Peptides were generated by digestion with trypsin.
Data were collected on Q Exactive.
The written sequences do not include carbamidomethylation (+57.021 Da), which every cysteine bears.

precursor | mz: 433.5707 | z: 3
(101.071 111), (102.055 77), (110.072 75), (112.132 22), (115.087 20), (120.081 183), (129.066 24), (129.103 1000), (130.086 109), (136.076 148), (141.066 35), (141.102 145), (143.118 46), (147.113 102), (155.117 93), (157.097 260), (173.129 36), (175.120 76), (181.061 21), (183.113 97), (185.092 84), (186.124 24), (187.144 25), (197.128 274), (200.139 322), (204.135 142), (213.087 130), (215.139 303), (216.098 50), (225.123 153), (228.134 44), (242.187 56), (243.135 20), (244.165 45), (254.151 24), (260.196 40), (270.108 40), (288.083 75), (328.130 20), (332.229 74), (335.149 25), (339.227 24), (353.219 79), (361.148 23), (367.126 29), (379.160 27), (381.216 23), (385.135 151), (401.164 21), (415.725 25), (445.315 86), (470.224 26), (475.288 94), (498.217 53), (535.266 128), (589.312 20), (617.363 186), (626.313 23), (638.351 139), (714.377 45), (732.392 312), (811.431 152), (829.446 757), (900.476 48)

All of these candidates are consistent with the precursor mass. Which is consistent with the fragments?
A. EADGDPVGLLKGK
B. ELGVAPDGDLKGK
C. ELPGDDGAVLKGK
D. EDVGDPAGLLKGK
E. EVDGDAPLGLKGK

Which one? B, ELGVAPDGDLKGK. Matched b and y fragment ions: 4 for A, 9 for B, 5 for C, 5 for D and 5 for E.

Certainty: high
Identified fragments:
m/z 129.103: y1-H2O+
m/z 829.446: y8+
m/z 732.392: y7+
m/z 215.139: a2+
m/z 617.363: y6+
m/z 225.123: b2-H2O+
m/z 811.431: y8-H2O+
m/z 385.135: internal PDGD
m/z 204.135: y2+
m/z 130.086: y1-NH3+
m/z 147.113: y1+
m/z 445.315: y4+
m/z 102.055: a1+
m/z 288.083: internal DGD
m/z 332.229: y3+
m/z 498.217: internal PDGDL
m/z 900.476: y9+
m/z 714.377: y7-H2O+
m/z 228.134: internal GVA
m/z 270.108: internal PDG
m/z 186.124: y2-H2O+
m/z 626.313: internal PDGDLK
m/z 381.216: b4-H2O+
m/z 401.164: internal DGDL
m/z 243.135: b2+